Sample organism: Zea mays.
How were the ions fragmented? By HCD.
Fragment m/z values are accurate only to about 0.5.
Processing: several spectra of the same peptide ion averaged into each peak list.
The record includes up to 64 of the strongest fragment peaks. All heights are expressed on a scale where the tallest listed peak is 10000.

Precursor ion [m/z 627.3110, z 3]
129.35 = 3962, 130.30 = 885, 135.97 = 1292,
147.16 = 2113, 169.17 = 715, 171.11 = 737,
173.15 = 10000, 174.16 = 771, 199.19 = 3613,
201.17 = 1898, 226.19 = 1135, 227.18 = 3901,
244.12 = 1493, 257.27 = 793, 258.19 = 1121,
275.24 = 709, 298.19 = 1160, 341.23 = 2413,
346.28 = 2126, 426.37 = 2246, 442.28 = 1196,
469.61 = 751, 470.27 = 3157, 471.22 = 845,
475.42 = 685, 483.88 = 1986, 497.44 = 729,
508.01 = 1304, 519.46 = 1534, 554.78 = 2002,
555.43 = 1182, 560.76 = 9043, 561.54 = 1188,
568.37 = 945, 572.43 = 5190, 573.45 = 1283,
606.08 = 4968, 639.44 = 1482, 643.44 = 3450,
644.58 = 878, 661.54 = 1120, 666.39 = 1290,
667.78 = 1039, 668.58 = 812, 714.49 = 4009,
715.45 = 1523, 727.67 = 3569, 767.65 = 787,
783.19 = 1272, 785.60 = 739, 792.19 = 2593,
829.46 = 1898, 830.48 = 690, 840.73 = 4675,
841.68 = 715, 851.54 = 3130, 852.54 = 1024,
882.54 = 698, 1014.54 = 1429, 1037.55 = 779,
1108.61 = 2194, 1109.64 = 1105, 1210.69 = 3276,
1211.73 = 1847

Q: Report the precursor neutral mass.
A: Taking the proton mass 1.00728 off the m/z and then multiplying by 3 gives 1878.911 Da.

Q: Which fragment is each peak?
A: {"147.16": "y1", "173.15": "a2", "201.17": "b2", "257.27": "y2-H2O", "258.19": "y2-NH3", "275.24": "y2", "298.19": "b3", "346.28": "y3", "426.37": "y8++", "475.42": "y4", "508.01": "y9++", "560.76": "y15+++", "572.43": "y5", "573.45": "y5 iso1", "606.08": "y11++", "643.44": "y6", "644.58": "y6 iso1", "661.54": "y12-H2O++", "714.49": "y7", "715.45": "y7 iso1", "727.67": "y13++", "783.19": "y14-H2O++", "792.19": "y14++", "840.73": "y15++", "851.54": "y8", "852.54": "y8 iso1", "1014.54": "y9", "1210.69": "y11", "1211.73": "y11 iso1"}

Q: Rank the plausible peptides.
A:
* TVPENEPVYHAAPEAQK, almost certain

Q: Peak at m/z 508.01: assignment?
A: mz=508.01; ion=y9++; description=the last 9 residues (YHAAPEAQK), charge 2+

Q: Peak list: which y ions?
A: y1, y2, y3, y4, y5, y6, y7, y8, y9, y11, y13, y14 and y15.

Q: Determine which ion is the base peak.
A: m/z: 173.15 | Ion: a2 | Description: the first 2 residues (TV), charge 1+, minus CO

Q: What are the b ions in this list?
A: b2 and b3.